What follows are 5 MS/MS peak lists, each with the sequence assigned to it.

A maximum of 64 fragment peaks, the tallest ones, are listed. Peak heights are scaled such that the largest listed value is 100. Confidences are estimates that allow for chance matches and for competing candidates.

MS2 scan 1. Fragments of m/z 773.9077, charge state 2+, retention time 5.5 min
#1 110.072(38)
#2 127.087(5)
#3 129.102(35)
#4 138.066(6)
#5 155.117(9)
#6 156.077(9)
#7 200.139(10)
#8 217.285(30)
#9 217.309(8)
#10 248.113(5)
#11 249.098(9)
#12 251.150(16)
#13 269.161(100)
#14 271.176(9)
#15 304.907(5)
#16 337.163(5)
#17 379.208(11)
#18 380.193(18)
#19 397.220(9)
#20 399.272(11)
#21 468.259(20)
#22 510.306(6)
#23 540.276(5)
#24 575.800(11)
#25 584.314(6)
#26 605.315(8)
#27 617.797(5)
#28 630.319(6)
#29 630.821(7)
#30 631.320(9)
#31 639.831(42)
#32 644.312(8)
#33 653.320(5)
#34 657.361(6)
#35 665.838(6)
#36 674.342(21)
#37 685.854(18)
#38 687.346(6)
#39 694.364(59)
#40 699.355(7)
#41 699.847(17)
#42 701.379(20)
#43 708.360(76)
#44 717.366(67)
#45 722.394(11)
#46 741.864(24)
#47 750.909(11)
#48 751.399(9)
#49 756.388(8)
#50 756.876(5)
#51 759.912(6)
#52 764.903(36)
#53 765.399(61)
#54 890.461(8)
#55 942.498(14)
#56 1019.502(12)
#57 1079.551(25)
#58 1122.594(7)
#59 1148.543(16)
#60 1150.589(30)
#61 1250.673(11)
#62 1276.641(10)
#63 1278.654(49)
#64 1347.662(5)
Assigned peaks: 269.16 [y2], 397.22 [y3], 468.26 [y4], 605.32 [y5], 890.46 [y7], 1019.50 [y8], 1148.54 [y9], 1276.64 [y10], 674.34 [y11^2], 200.14 [b2], 271.18 [b3], 399.27 [b4], 657.36 [b6], 942.50 [b8], 1079.55 [b9], 1150.59 [b10], 575.80 [b10^2], 1278.65 [b11], 639.83 [b11^2], 708.36 [b12^2], 251.15 [y2-H2O], 379.21 [y3-H2O], 380.19 [y3-NH3], 510.31 [b5-H2O], 630.82 [b11-H2O^2], 631.32 [b11-NH3^2], 699.36 [b12-H2O^2], 699.85 [b12-NH3^2], 1122.59 [a10], 764.90 [parent-H2O^2], 765.40 [parent-NH3^2], 337.16 [int(HAQ)], 110.07 [imm(H)]
Possible peptides:
1. KAAKEEREHAQHL (high)
PTMs: none | Precursor error: -0.2 ppm | Protein's organism: Hermetia illucens | Residues the ladder does not order: K1-A2, R7-E8

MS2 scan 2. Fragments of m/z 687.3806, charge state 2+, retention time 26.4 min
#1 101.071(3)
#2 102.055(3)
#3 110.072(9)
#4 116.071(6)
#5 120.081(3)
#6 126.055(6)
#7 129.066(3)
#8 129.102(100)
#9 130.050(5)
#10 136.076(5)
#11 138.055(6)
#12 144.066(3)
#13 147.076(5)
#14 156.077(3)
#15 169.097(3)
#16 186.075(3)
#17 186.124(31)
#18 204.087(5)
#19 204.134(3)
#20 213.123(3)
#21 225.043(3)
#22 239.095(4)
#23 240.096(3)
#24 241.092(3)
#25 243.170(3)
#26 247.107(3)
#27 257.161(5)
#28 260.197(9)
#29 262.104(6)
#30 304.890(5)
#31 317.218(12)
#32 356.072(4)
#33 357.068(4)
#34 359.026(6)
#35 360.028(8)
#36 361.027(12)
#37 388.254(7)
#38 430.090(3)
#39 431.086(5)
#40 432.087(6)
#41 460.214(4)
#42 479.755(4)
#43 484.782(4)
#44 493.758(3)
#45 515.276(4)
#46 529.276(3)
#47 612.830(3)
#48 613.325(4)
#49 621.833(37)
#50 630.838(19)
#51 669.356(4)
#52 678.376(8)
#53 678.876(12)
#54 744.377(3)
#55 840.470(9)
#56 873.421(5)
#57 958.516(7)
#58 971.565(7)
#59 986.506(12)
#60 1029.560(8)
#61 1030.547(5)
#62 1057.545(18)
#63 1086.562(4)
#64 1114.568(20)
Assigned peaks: 260.20 [y2], 317.22 [y3], 388.25 [y4], 971.57 [y9], 460.21 [b4], 744.38 [b6], 873.42 [b7], 986.51 [b8], 493.76 [b8^2], 1057.55 [b9], 529.28 [b9^2], 1114.57 [b10], 621.83 [b11^2], 243.17 [y2-NH3], 612.83 [b11-H2O^2], 613.33 [b11-NH3^2], 247.11 [a2], 958.52 [a8], 678.38 [parent-H2O^2], 678.88 [parent-NH3^2], 257.16 [int(AGK)], 101.07 [imm(Q)], 102.06 [imm(E)], 136.08 [imm(Y)]
Possible peptides:
1. (-17.03)-QYKGQRELAGKL (high)
PTMs: cyclisation to pyroglutamate on the N-terminus | Precursor error: +0.3 ppm | Protein's organism: Hermetia illucens | Residues the ladder does not order: Q1-K3, Q5-R6

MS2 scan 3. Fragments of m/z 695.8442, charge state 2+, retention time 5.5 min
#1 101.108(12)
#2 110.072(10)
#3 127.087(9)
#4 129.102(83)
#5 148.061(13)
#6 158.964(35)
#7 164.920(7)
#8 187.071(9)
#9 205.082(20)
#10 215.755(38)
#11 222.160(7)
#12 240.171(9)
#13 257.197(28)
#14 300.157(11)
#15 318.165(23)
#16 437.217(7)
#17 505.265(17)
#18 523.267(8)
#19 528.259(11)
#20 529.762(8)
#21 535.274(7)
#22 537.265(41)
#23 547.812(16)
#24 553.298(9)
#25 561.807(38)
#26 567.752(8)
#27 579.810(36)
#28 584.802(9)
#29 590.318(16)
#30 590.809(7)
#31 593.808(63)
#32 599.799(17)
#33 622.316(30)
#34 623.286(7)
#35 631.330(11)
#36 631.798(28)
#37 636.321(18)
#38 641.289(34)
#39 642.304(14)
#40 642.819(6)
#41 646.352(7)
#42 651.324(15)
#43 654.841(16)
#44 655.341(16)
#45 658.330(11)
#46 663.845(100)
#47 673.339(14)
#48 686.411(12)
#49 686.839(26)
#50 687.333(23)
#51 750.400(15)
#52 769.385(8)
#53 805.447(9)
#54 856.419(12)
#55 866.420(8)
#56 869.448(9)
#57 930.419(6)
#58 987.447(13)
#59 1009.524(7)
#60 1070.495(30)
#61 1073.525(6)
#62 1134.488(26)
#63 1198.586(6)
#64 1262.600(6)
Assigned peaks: 148.06 [y1], 205.08 [y2], 318.17 [y3], 641.29 [y6], 769.39 [y7], 856.42 [y8], 1134.49 [y10], 567.75 [y10^2], 631.80 [y11^2], 257.20 [b2], 535.27 [b4], 750.40 [b6], 1073.53 [b9], 537.27 [b9^2], 593.81 [b10^2], 187.07 [y2-H2O], 300.16 [y3-H2O], 1070.50 [y10-CH4SO], 1198.59 [y11-CH4SO], 599.80 [y11-CH4SO^2], 240.17 [b2-NH3], 869.45 [b7-H2O], 1009.52 [b9-CH4SO], 528.26 [b9-H2O^2], 584.80 [b10-H2O^2], 101.11 [a1], 663.85 [parent-CH4SO^2], 686.84 [parent-H2O^2], 687.33 [parent-NH3^2], 437.22 [int(HGEI)], 110.07 [imm(H)]
Possible peptides:
1. KKM(+15.99)MSKHGEIGE (fairly high)
2. KKMM(+15.99)SKHGEIGE (very low)
Too few site-determining ions to place the modification firmly.
PTMs: oxidation on M3 | Precursor error: -0.4 ppm | Protein's organism: Hermetia illucens | Residues the ladder does not order: M3-M4, H7-E9

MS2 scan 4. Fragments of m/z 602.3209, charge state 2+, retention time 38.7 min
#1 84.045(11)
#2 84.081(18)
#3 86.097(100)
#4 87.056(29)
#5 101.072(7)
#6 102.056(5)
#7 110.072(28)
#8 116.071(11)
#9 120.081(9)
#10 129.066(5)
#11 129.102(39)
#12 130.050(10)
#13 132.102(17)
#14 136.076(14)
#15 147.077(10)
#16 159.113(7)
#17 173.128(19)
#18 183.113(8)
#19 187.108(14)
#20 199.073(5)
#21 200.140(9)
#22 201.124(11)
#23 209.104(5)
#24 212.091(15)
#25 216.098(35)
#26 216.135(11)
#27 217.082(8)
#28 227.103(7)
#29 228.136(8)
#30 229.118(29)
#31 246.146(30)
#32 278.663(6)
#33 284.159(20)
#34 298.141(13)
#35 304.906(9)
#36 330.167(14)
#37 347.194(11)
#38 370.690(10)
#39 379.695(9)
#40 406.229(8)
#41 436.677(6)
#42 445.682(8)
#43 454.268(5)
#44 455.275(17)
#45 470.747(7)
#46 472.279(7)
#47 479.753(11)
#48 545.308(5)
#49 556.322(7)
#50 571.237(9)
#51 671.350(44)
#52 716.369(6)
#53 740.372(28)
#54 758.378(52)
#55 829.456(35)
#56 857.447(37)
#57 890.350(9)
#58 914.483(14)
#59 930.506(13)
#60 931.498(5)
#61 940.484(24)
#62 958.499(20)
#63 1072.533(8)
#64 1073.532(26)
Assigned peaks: 132.10 [y1], 246.15 [y2], 347.19 [y3], 455.28 [b4], 556.32 [b5], 278.66 [b5^2], 671.35 [b6], 758.38 [b7], 379.70 [b7^2], 857.45 [b8], 958.50 [b9], 479.75 [b9^2], 1072.53 [b10], 228.14 [y2-H2O], 229.12 [y2-NH3], 330.17 [y3-NH3], 740.37 [b7-H2O], 370.69 [b7-H2O^2], 940.48 [b9-H2O], 470.75 [b9-H2O^2], 829.46 [a8], 930.51 [a9], 159.11 [int(SV-CO)], 173.13 [int(VT-CO)], 183.11 [int(VT-H2O)], 187.11 [int(SV)], 199.07 [int(TD-H2O)], 201.12 [int(VT)], 216.10 [int(TN)], 217.08 [int(TD)], 84.05 [imm(Q-NH3)], 86.10 [imm(L/I)], 87.06 [imm(N)], 101.07 [imm(Q)]
Possible peptides:
1. RGQLTDSVTNL (high)
PTMs: none | Precursor error: +1.4 ppm | Protein's organism: Hermetia illucens | Residues the ladder does not order: R1-L4

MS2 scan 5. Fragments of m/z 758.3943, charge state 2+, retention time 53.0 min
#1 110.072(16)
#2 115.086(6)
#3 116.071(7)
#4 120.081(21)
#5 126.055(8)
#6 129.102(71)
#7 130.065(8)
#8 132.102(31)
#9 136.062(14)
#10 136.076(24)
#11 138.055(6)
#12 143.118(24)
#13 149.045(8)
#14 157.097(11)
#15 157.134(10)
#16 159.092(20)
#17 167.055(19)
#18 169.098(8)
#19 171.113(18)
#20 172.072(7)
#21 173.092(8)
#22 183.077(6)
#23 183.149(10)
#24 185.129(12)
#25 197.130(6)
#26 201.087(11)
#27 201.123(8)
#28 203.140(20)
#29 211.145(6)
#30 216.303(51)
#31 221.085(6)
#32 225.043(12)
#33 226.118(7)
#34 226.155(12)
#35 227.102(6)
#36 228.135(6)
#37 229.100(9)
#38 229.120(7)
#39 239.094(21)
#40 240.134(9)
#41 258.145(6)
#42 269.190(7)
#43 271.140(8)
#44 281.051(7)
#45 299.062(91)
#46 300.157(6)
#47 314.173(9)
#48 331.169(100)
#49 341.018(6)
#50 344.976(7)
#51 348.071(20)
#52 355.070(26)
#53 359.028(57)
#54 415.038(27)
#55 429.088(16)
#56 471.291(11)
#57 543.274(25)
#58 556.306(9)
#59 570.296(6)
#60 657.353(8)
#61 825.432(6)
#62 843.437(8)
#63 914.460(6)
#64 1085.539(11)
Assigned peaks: 132.10 [y1], 203.14 [y2], 171.11 [b2], 300.16 [b3], 556.31 [b5], 657.35 [b6], 843.44 [b7], 914.46 [b8], 1085.54 [b10], 543.27 [b10^2], 185.13 [y2-H2O], 314.17 [y3-H2O], 825.43 [b7-H2O], 143.12 [a2], 159.09 [imm(W)]
Possible peptides:
1. GIEKQTWANGVEAL (high)
PTMs: none | Precursor error: +0.8 ppm | Protein's organism: Hermetia illucens | Residues the ladder does not order: G1-I2, K4-Q5, N9-G10, V11-E12

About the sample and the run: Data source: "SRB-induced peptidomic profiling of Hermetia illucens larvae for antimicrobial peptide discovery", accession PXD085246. Sample: Hermetia illucens. The study looks for antimicrobial peptides that black soldier fly larvae make when challenged with the sulfate-reducing bacterium Desulfovibrio vulgaris. Fifth-instar larvae injected with D. vulgaris were compared with untreated control larvae by peptidomics, and upregulated peptides were screened as antimicrobial candidates. Sample conditions: material: whole larvae; time: fifth-instar larvae, 24 h after challenge; treatment: untreated control; extract: 8 M urea lysate, ultrafiltration filtrate (peptides). No digest: the peptides were measured without adding a protease. Which instrument and fragmentation? Q Exactive HF-X and HCD.